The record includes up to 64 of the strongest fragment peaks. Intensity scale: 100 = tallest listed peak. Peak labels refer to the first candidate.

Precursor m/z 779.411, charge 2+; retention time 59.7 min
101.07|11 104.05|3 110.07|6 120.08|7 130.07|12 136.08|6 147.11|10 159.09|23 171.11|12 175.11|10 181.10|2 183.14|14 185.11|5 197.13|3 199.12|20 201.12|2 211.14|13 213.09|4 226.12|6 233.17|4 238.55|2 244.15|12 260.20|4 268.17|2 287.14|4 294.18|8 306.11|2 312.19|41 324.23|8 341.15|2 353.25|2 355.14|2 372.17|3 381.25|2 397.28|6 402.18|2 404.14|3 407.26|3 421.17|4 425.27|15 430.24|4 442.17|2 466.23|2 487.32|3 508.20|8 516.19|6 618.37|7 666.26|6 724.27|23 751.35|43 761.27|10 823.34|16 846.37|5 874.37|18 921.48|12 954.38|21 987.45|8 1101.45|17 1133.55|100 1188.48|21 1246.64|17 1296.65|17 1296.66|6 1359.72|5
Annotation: 104.05 (Imm-M), 147.11 (y1), 171.11 (a2), 181.10 (b2-18), 260.20 (y2), 294.18 (b3-18), 312.19 (b3), 324.23 (PIL internal), 397.28 (a4), 407.26 (b4-18), 425.27 (b4), 487.32 (y4), 516.19 (PDSTD internal), 618.37 (y5), 921.48 (y8), 1133.55 (y10), 1246.64 (y11), 1359.72 (y12)
ID: TPILPDSTDMNILK (prob. 99%)
Modifications: none
Chemical formula: C68H116N16O23S
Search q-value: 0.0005
Specificity: one end was not made by the enzyme
Residues whose order the peaks leave open: T1-P2, P5-D6, S7-D9, N11-I12

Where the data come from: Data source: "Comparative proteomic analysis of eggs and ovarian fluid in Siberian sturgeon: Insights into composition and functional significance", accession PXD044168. Material from Acipenser baerii was analysed. The proteins were cleaved with trypsin. Instrument for these spectra: Orbitrap Exploris 480.